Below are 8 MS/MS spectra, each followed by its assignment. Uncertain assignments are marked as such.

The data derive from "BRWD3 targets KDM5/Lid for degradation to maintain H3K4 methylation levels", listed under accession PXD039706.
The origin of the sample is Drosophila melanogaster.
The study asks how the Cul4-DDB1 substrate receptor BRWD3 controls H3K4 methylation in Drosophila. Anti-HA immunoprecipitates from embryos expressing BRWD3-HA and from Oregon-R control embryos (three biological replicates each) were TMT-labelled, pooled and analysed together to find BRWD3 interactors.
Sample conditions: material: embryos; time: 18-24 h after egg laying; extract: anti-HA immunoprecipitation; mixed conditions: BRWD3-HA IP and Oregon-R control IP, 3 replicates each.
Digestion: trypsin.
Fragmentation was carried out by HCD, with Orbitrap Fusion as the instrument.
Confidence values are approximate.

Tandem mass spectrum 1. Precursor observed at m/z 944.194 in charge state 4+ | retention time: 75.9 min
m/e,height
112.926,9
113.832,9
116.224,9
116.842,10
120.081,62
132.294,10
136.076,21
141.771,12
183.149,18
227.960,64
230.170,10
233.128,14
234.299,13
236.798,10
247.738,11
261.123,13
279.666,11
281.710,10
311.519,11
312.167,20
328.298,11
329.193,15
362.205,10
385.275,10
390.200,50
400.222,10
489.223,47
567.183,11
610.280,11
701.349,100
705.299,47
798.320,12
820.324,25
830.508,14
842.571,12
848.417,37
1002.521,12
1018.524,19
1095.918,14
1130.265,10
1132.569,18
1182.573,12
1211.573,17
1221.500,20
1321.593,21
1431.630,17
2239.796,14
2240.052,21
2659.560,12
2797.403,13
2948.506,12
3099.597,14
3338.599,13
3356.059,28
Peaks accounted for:
y3	329.19
y4	489.22
y6	705.30
y7	820.32
y10	1221.50
y12	1431.63
b1	390.20
b4	701.35
b5	848.42
b7	1018.52
b8	1132.57
y3-NH3	312.17
b19-NH3 2+	1211.57
a1	362.21
int(PY-CO)	233.13
int(PY)	261.12
F immonium	120.08
Y immonium	136.08
cleaved tag	230.17
Putative peptide: [TMT6plex]-C[Carbamidomethyl]PVDFLGNPYVDC[Carbamidomethyl]RPPPQPIC[Carbamidomethyl]QLDTDC[Carbamidomethyl]PGR at M+1 - 85%; alternatively [TMT6plex]-C[Carbamidomethyl]PVDFLGNPYVDC[Carbamidomethyl]RPPPQ[Deamidated]PIC[Carbamidomethyl]QLDTDC[Carbamidomethyl]PGR - 5%
The 1 Da shift has two readings: isotope or deamidation.
Calculated monoisotopic mass: 3771.7469 Da | Bonds covered: 11 of 29 | Organism: Drosophila melanogaster

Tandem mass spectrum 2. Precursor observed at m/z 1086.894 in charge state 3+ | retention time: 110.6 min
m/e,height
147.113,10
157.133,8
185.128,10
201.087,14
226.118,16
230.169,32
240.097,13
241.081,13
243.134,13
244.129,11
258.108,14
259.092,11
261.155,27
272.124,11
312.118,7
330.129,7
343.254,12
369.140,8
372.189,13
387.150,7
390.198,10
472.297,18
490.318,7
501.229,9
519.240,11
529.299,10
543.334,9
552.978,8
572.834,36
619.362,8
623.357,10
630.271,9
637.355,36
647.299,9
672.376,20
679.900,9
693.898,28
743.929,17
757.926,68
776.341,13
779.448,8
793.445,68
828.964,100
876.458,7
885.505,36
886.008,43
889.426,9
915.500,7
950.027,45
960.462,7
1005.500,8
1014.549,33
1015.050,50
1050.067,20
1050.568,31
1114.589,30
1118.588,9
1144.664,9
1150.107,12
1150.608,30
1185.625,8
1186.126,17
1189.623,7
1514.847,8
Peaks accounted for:
y2	490.32
y3	619.36
y5	876.46
y6	1005.50
y7	1118.59
y8	1189.62
b2	243.13
b6	915.50
cleaved tag	230.17
Putative peptide: LEAEK[TMT6plex]DELQAALEEAEAALEQEENK[TMT6plex] - 85%
Calculated monoisotopic mass: 3257.6557 Da | Bonds covered: 8 of 24

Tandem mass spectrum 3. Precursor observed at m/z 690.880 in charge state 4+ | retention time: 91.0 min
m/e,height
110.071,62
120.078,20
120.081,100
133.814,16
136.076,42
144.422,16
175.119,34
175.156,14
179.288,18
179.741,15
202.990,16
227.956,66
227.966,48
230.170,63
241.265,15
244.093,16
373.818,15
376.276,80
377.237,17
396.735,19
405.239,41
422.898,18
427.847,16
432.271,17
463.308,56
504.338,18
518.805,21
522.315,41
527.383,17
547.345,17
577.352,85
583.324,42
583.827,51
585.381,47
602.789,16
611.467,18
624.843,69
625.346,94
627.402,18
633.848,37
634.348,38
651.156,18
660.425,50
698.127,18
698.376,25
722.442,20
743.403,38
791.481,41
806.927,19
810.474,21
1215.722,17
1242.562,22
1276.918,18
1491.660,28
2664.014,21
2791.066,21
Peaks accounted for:
y1	376.28
y2	463.31
y3	577.35
y5	791.48
b3	585.38
b4	722.44
b5 2+	405.24
b7 2+	518.81
b8 2+	583.32
b9 2+	633.85
b12 2+	806.93
b9-H2O 2+	624.84
b10-H2O 2+	698.38
H immonium	110.07
F immonium	120.08
cleaved tag	230.17
b8 2+ 13C	583.83
b9-H2O 2+ 13C	625.35
b9 2+ 13C	634.35
Putative peptide: [TMT6plex]-ELLHSVQETFAQNLETINSK[TMT6plex] at M+1 - 95%
Calculated monoisotopic mass: 2758.4907 Da | Bonds covered: 11 of 19 | Organism: Drosophila melanogaster

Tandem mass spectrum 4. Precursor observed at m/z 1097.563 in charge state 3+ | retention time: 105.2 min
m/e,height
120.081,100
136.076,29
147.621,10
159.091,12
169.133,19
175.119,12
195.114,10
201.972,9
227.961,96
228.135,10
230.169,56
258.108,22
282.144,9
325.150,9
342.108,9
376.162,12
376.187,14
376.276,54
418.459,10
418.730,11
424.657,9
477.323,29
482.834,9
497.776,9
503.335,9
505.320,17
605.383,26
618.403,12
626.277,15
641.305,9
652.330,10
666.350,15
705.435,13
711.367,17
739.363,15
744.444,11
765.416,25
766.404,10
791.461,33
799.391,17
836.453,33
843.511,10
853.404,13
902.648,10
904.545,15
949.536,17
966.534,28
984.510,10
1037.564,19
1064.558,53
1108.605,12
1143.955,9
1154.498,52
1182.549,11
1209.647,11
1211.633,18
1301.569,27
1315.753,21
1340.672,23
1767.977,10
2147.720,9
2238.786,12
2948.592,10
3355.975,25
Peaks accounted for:
y1	376.28
y2	477.32
y3	605.38
y4	791.46
y5	904.55
y9	1315.75
b3	652.33
b4	739.36
b5	853.40
b8	1154.50
b9	1301.57
a4	711.37
int(DFL)	376.19
F immonium	120.08
Y immonium	136.08
W immonium	159.09
cleaved tag	230.17
Putative peptide: [TMT6plex]-VYC[Carbamidomethyl]SNGEDFLANLDFPVSQLWQTK[TMT6plex] at M+1 - 90%
Calculated monoisotopic mass: 3288.6531 Da | Bonds covered: 11 of 23 | Organism: Drosophila melanogaster

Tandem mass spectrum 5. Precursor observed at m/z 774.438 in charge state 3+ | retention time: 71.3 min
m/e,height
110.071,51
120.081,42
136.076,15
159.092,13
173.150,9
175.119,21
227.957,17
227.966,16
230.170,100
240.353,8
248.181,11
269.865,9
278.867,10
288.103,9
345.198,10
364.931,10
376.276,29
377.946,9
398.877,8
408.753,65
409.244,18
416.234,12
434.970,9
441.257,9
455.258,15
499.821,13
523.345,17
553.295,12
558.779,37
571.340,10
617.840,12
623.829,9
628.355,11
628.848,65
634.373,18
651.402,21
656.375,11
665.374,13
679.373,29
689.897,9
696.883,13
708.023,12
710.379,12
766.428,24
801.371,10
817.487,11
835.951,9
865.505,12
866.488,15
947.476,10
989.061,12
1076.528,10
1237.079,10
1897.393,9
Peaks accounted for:
y1	376.28
y2	523.35
y3	651.40
y4	766.43
y5	865.51
y13 2+	989.06
b1	345.20
b3	817.49
b3 2+	409.24
b6 2+	571.34
b7 2+	628.85
b8 2+	679.37
b11 2+	835.95
y3-NH3	634.37
F immonium	120.08
cleaved tag	230.17
Putative peptide: [TMT6plex]-N[Deamidated]K[TMT6plex]DPLNDTVVDQFK[TMT6plex] - 99%
Calculated monoisotopic mass: 2320.2883 Da | Bonds covered: 10 of 13

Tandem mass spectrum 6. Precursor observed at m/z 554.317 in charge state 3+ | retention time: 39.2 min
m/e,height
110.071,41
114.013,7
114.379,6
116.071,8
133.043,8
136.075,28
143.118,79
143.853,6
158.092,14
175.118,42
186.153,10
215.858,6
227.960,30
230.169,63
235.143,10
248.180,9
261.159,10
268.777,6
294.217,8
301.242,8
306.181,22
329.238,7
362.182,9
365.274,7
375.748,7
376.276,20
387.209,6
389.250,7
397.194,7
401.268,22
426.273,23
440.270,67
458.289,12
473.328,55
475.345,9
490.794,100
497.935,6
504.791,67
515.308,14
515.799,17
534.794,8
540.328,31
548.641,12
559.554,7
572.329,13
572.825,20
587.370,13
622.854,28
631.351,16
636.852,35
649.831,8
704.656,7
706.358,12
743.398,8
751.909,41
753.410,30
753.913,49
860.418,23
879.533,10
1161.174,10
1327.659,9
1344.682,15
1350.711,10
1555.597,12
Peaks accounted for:
y1	175.12
y3	389.25
y5	631.35
y7	860.42
b1	329.24
b3 2+	401.27
b4 2+	458.29
b5 2+	515.80
b6 2+	572.83
b7 2+	636.85
y1-NH3	158.09
a1	301.24
precursor-NH3 3+	548.64
cleaved tag	230.17
Putative peptide: [TMT6plex]-VK[TMT6plex]DNN[Deamidated]NQLTR - 85%; alternatively [TMT6plex]-VK[TMT6plex]DN[Deamidated]NNQLTR - 10%
Too few site-determining ions to place the modification firmly.
Calculated monoisotopic mass: 1659.9310 Da | Bonds covered: 7 of 9 | Organism: Drosophila melanogaster

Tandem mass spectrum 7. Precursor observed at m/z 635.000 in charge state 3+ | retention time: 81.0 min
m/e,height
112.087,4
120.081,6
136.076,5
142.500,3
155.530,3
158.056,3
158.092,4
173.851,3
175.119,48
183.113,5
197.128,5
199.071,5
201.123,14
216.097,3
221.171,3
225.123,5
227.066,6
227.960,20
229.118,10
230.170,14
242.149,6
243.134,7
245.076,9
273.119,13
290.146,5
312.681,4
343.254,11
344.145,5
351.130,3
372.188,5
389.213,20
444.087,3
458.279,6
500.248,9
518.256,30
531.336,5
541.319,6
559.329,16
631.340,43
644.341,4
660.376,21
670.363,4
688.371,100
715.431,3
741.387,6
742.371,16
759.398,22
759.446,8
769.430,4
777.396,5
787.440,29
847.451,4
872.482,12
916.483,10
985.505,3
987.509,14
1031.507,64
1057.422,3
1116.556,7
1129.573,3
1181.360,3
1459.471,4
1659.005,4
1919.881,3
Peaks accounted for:
y1	175.12
y2	290.15
y3	389.21
y4	518.26
y5	631.34
y6	759.40
y7	872.48
y8	987.51
y9	1116.56
b1	343.25
b2	458.28
b3	559.33
b4	688.37
b5	787.44
b6	916.48
b7	1031.51
y1-NH3	158.09
y2-NH3	273.12
y3-NH3	372.19
y4-H2O	500.25
y6-H2O	741.39
y6-NH3	742.37
b3-H2O	541.32
b4-H2O	670.36
b5-H2O	769.43
a3	531.34
a4	660.38
a5	759.45
int(EV-CO)	201.12
int(LE-H2O)	225.12
int(ED-H2O)	227.07
int(EV)	229.12
int(LQ)	242.15
int(LE)	243.13
int(ED)	245.08
int(VED)	344.15
R-NH3 immonium	112.09
cleaved tag	230.17
Putative peptide: [TMT6plex]-LS[Formyl]TEVEDLQLEVDR - 85%
Calculated monoisotopic mass: 1901.9785 Da | Bonds covered: 13 of 13

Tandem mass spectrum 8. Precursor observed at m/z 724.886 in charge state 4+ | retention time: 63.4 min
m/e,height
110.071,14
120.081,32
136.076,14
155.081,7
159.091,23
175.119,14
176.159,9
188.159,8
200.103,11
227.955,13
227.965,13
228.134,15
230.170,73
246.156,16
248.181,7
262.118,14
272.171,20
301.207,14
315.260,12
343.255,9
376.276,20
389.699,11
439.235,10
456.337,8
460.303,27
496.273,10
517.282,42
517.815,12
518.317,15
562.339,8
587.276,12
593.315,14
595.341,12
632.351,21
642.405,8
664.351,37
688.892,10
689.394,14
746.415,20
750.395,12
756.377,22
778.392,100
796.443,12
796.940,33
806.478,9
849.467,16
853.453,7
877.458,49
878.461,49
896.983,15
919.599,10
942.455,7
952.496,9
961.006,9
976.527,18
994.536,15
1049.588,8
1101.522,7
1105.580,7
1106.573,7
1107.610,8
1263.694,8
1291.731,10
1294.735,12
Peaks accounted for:
y1	376.28
y4	919.60
y4 2+	460.30
y5 2+	517.82
y7	1263.69
y7 2+	632.35
y8 2+	688.89
y10 2+	796.44
y13 2+	961.01
b3	517.28
b4	664.35
b5	778.39
b6	877.46
b7	976.53
b8	1105.58
a5	750.40
a6	849.47
F immonium	120.08
cleaved tag	230.17
y5 2+ 13C	518.32
y8 2+ 13C	689.39
b6 13C	878.46
Putative peptide: [TMT6plex]-TGEFNVVQ[Deamidated]AETNINDDGEK[TMT6plex]K[TMT6plex] - 45%; alternatively [TMT6plex]-TGEFNVVQAETN[Deamidated]INDDGEK[TMT6plex]K[TMT6plex] - 40%; alternatively [TMT6plex]-TGEFNVVQAETNINDDGEK[TMT6plex]K[TMT6plex] at M+1 - 10%
Organism: Drosophila melanogaster